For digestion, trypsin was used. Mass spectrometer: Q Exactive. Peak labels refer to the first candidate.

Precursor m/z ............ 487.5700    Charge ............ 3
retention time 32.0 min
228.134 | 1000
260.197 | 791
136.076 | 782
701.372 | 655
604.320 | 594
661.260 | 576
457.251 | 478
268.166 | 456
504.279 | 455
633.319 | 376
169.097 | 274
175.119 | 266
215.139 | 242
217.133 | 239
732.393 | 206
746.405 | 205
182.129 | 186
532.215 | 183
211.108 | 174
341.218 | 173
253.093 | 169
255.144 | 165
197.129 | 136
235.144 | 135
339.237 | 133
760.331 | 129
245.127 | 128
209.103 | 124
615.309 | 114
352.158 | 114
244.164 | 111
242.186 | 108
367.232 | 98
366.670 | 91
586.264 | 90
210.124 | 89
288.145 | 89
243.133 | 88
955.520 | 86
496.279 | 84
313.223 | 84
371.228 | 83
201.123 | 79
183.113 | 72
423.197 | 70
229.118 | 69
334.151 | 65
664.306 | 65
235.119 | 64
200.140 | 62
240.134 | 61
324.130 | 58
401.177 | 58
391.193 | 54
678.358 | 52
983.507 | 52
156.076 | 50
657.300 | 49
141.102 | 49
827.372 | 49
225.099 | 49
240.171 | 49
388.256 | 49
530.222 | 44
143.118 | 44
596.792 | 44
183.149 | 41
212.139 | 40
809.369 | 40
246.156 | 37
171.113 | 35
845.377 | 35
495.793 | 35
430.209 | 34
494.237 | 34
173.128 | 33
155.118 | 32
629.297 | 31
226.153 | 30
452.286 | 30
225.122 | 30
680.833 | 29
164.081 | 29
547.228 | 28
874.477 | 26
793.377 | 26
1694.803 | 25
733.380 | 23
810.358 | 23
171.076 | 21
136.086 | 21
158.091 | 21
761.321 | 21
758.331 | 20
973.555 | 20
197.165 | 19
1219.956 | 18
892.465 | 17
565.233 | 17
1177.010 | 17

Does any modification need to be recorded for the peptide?
The answer is no.

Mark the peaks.
y1-NH3 158.091; y1 175.119; y2-NH3 255.144; int ERD 401.177; int PFAN 430.209; y4 457.251; int ERDE 530.222; b4 532.215; b10-H2O++ 586.264; y5 604.320; b5 661.260; y6 701.372; b6 760.331

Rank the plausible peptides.
MERDEVPFANPR
Probability correct: 99%